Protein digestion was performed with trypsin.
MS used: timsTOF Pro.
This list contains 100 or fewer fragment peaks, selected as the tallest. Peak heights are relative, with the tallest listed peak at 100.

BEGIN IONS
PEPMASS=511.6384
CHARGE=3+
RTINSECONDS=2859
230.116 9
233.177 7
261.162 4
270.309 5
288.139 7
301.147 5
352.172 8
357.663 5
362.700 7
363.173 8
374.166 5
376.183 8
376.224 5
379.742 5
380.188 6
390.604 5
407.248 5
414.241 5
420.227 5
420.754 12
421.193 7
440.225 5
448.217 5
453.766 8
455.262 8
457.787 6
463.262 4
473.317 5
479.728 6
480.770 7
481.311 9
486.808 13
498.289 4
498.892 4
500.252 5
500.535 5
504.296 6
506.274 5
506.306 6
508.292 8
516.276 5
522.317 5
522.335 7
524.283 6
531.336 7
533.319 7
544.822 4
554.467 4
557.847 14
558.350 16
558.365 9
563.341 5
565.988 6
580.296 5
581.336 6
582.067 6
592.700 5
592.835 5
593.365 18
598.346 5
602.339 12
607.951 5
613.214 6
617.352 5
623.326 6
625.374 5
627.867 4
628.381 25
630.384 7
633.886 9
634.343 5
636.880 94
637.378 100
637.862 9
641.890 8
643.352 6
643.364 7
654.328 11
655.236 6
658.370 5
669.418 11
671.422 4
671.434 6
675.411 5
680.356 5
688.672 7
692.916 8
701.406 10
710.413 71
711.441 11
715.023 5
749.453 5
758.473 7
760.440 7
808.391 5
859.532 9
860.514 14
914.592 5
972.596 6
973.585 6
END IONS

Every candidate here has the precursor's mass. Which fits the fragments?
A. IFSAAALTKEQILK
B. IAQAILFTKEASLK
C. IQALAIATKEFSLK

A - IFSAAALTKEQILK. Matched b and y ions by option: 12 for A, 2 for B and 2 for C.

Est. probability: 99%
Assignments: 230.116 (internal SAA) | 261.162 (b2) | 379.742 (y6 2+) | 486.808 (y8 2+) | 522.335 (y9 2+) | 557.847 (y10 2+) | 558.350 (y10 2+ 13C) | 593.365 (y11 2+) | 627.867 (y12-H2O 2+) | 630.384 (y5) | 636.880 (y12 2+) | 637.378 (y12 2+ 13C) | 701.406 (y13-H2O 2+) | 710.413 (y13 2+) | 758.473 (y6) | 859.532 (y7) | 972.596 (y8)